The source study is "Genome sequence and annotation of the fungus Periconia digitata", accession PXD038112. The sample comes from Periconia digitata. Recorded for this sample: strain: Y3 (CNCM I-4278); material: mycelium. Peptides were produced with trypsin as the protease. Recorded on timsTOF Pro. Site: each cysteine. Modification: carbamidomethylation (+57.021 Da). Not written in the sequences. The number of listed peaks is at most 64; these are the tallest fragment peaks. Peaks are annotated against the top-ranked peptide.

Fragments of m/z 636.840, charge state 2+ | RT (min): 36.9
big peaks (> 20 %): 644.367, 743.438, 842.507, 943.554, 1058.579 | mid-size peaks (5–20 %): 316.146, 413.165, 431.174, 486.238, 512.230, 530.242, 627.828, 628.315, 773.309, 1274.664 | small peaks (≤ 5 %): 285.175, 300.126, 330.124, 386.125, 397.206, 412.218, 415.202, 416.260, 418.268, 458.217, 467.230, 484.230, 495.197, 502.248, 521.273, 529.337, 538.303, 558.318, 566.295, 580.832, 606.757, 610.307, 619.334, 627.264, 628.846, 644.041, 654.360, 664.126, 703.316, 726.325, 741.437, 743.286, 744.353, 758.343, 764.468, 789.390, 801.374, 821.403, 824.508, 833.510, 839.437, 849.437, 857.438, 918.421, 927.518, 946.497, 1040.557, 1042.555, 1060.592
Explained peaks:
m/z 416.260: y3
m/z 529.337: y4
m/z 644.367: y5
m/z 743.438: y6
m/z 842.507: y7
m/z 943.554: y8
m/z 1058.579: y9
m/z 330.124: b3
m/z 431.174: b4
m/z 530.242: b5
m/z 824.508: y7-H2O
m/z 1040.557: y9-H2O
m/z 521.273: y9-NH3 2+
m/z 413.165: b4-H2O
m/z 512.230: b5-H2O
m/z 726.325: b7-H2O
m/z 502.248: a5
m/z 627.828: prec-H2O 2+
Call: DVDTVVDLLQR - 99%
Chemical formula: C54H93N15O20
Theoretical neutral mass: 1271.6721 Da
Matched intensity: 75%
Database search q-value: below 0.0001
Stretches of unproven order: D1-V2, L9-R11